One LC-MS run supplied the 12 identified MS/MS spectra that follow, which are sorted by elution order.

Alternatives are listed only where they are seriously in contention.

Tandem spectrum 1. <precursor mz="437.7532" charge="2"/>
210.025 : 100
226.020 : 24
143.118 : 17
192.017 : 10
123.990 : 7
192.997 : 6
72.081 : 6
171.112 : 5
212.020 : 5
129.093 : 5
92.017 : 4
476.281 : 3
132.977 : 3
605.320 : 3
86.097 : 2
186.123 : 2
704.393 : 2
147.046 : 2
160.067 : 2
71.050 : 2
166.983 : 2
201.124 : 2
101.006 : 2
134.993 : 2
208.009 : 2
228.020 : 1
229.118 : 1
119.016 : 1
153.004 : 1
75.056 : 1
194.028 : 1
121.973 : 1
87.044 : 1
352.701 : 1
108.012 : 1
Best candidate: GIVEGSGKK, fairly confident
Ions assigned: {"476.281": "y5", "605.320": "y6", "704.393": "y7", "352.701": "y7^2+", "171.112": "b2", "143.118": "a2", "72.081": "immonium V", "86.097": "immonium L/I"}

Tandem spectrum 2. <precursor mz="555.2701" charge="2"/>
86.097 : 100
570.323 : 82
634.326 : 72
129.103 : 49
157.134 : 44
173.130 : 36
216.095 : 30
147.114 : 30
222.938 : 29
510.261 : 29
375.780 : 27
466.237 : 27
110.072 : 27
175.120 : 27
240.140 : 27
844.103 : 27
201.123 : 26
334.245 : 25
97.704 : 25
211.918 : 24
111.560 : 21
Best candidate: LSGAM(+15.99)PATAM(+15.99)K, fairly confident
Ions assigned: {"147.114": "y1", "466.237": "y4", "634.326": "y6", "201.123": "b2", "129.103": "y1-H2O", "570.323": "y6-CH4SO", "173.130": "a2", "86.097": "immonium L/I"}

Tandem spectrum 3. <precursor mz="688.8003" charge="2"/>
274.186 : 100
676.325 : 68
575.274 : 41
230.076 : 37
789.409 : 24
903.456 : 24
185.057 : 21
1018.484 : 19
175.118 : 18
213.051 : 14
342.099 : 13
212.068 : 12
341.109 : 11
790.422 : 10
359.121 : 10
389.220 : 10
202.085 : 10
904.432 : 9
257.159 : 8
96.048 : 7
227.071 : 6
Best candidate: DNEDNLTGEDVR, confident
Ions assigned: {"175.118": "y1", "274.186": "y2", "389.220": "y3", "575.274": "y5", "676.325": "y6", "789.409": "y7", "903.456": "y8", "1018.484": "y9", "230.076": "b2", "359.121": "b3", "257.159": "y2-NH3", "212.068": "b2-H2O", "213.051": "b2-NH3", "341.109": "b3-H2O", "342.099": "b3-NH3", "202.085": "a2"}

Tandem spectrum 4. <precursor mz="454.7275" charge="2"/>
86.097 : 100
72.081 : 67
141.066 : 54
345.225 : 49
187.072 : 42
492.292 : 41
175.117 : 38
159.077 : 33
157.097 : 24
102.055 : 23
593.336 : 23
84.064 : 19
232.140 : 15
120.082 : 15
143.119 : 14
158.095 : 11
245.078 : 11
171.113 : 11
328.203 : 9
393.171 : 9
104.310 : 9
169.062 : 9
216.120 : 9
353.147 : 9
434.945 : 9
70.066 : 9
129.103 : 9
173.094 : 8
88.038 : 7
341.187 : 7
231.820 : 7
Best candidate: ADETFGIR, confident
Ions assigned: {"175.117": "y1", "345.225": "y3", "492.292": "y4", "593.336": "y5", "187.072": "b2", "158.095": "y1-NH3", "328.203": "y3-NH3", "169.062": "b2-H2O", "159.077": "a2", "143.119": "internal GI-CO", "171.113": "internal GI", "245.078": "internal DE", "86.097": "immonium L/I", "88.038": "immonium D", "102.055": "immonium E", "120.082": "immonium F"}

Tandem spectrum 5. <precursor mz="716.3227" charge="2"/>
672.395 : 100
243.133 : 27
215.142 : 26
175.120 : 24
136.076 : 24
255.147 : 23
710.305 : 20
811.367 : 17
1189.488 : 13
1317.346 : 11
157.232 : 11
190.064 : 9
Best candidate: LEYSQTGSFEDR, fairly confident
Ions assigned: {"175.120": "y1", "710.305": "y6", "811.367": "y7", "243.133": "b2", "215.142": "a2", "136.076": "immonium Y"}

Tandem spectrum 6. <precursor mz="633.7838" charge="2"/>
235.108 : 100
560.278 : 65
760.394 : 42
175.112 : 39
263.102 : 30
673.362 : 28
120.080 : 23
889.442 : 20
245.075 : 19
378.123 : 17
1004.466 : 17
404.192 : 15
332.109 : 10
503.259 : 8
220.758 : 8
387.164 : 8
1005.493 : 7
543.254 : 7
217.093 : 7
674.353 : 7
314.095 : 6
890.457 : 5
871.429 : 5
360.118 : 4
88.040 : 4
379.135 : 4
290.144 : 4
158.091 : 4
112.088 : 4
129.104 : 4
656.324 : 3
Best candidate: DFDESLGVNDR, confident
Ions assigned: {"290.144": "y2", "404.192": "y3", "503.259": "y4", "560.278": "y5", "673.362": "y6", "760.394": "y7", "889.442": "y8", "1004.466": "y9", "263.102": "b2", "378.123": "b3", "158.091": "y1-NH3", "387.164": "y3-NH3", "543.254": "y5-NH3", "656.324": "y6-NH3", "871.429": "y8-H2O", "360.118": "b3-H2O", "88.040": "a1", "235.108": "a2", "245.075": "internal DE", "314.095": "internal DES-H2O", "332.109": "internal DES", "112.088": "immonium R-NH3", "120.080": "immonium F"}

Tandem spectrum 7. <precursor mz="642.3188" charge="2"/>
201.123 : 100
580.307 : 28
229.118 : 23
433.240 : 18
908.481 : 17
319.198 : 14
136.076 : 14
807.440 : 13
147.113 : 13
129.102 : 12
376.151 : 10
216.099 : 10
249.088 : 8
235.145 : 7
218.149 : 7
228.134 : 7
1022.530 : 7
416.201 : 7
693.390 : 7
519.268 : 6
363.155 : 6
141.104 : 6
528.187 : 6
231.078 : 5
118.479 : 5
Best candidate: DIM(+15.99)TNIFNTAK, confident
Ions assigned: {"147.113": "y1", "218.149": "y2", "319.198": "y3", "433.240": "y4", "580.307": "y5", "693.390": "y6", "807.440": "y7", "908.481": "y8", "229.118": "b2", "376.151": "b3", "129.102": "y1-H2O", "201.123": "a2", "216.099": "internal TN", "228.134": "internal NI", "231.078": "internal M(+15.99)T-H2O", "249.088": "internal M(+15.99)T"}

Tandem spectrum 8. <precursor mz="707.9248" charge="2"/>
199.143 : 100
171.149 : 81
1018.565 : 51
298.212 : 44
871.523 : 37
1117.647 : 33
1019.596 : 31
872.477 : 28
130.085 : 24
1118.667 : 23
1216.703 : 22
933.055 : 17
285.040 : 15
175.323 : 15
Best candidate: VVVVFGTRPEAIK, fairly confident
Ions assigned: {"1018.565": "y9", "1216.703": "y11", "199.143": "b2", "298.212": "b3", "130.085": "y1-NH3", "171.149": "a2"}

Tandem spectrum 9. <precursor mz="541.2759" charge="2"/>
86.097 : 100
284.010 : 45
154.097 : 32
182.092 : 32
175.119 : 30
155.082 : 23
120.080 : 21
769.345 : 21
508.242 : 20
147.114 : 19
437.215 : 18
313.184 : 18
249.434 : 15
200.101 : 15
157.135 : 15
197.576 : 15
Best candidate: QAINFAFDR, confident
Ions assigned: {"175.119": "y1", "437.215": "y3", "508.242": "y4", "769.345": "y6", "200.101": "b2", "313.184": "b3", "182.092": "b2-H2O", "86.097": "immonium L/I", "120.080": "immonium F"}

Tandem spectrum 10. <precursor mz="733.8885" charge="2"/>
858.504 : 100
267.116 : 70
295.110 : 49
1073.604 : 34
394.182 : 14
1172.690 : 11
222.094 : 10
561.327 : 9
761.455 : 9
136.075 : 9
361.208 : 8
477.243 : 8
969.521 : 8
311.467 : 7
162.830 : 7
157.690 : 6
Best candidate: MYVSQPSLSISVR, fairly confident
Ions assigned: {"561.327": "y5", "761.455": "y7", "858.504": "y8", "1073.604": "y10", "295.110": "b2", "394.182": "b3", "969.521": "y9-NH3", "267.116": "a2", "136.075": "immonium Y"}

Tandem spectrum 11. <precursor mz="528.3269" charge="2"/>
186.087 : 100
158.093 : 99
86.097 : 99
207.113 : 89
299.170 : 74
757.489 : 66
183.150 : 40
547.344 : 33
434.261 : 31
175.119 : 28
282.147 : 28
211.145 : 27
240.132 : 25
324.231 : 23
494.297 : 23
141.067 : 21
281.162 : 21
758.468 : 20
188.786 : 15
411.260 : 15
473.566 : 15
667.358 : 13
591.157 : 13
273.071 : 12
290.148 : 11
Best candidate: NAIPILSTVK, fairly confident
Ions assigned: {"434.261": "y4", "547.344": "y5", "757.489": "y7", "186.087": "b2", "299.170": "b3", "281.162": "b3-H2O", "282.147": "b3-NH3", "158.093": "a2", "183.150": "internal IP-CO", "211.145": "internal IP", "411.260": "internal PILS", "86.097": "immonium L/I"}

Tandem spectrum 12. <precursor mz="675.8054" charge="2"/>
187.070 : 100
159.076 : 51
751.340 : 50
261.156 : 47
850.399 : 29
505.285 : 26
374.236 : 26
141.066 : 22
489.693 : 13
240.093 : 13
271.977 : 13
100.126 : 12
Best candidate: GEADQVMDMLGGK, fairly confident
Ions assigned: {"261.156": "y3", "374.236": "y4", "505.285": "y5", "751.340": "y7", "850.399": "y8", "187.070": "b2", "240.093": "b3-H2O", "159.076": "a2"}

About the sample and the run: The study covers Streptococcus pneumoniae TIGR4 and Streptococcus pneumoniae D39. Cell lysates of Streptococcus pneumoniae strains TIGR4, a TIGR4 prp deletion mutant and D39 were fractionated by size-exclusion chromatography to identify an unknown protease. Protein bands from SDS-PAGE of the collected fractions were excised and identified by LC-MS/MS. Protease for the digest: trypsin. Spectra were acquired on Q Exactive HF.